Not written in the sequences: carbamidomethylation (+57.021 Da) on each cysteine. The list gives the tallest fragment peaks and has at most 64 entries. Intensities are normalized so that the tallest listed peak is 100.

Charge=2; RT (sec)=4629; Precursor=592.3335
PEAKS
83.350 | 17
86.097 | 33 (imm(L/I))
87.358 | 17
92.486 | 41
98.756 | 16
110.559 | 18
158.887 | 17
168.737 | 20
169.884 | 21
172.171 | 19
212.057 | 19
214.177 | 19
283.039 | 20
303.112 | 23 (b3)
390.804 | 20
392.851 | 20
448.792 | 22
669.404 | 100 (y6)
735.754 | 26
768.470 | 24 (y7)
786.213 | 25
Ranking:
  MGNIVPLNVAR	90%
Chemical formula: C51H90N16O14S; Precursor error: -1.6 ppm; Explained intensity: 34%; Bonds covered: 3 of 10; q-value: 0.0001; Protein match: Cytochrome P450 2J6-like (LOC115591998, A0A671W4V2); Neutral mass: 1182.652 Da; Residues whose order the peaks leave open: M1-N3, P6-R11

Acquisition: Biological source: Sparus aurata. Recorded for this sample: material: liver; trial: net handling; time: 45 days. The digestion used trypsin. Spectrometer: Q Exactive.